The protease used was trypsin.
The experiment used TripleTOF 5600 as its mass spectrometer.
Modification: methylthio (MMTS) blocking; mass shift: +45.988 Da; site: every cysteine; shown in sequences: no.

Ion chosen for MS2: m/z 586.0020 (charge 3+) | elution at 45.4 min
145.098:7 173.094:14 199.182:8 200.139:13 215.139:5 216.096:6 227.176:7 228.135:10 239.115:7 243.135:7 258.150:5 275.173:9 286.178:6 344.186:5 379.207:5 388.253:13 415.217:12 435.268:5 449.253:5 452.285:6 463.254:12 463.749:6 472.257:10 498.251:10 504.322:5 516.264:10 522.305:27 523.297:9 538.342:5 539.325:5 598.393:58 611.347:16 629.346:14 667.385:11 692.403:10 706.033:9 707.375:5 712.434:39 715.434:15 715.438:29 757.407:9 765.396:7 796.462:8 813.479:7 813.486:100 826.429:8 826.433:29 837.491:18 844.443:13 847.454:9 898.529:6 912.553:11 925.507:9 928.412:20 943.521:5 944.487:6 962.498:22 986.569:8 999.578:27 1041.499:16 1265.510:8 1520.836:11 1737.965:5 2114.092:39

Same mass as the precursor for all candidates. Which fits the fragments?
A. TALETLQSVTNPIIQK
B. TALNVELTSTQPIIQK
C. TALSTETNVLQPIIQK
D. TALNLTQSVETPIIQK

Best fit: A

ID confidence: high, 99%
Assignments: 275.173 [y2], 388.253 [y3], 598.393 [y5], 712.434 [y6], 813.486 [y7], 912.553 [y8], 999.578 [y9], 173.094 [b2], 286.178 [b3], 415.217 [b4], 516.264 [b5], 629.346 [b6], 757.407 [b7], 844.443 [b8], 943.521 [b9], 258.150 [y2-NH3], 796.462 [y7-NH3], 498.251 [b5-H2O], 611.347 [b6-H2O], 826.429 [b8-H2O], 925.507 [b9-H2O], 145.098 [a2], 199.182 [int(II-CO)], 215.139 [int(TL)], 216.096 [int(QS)], 227.176 [int(II)], 243.135 [int(LE)], 344.186 [int(LET)], 452.285 [int(PIIQ)]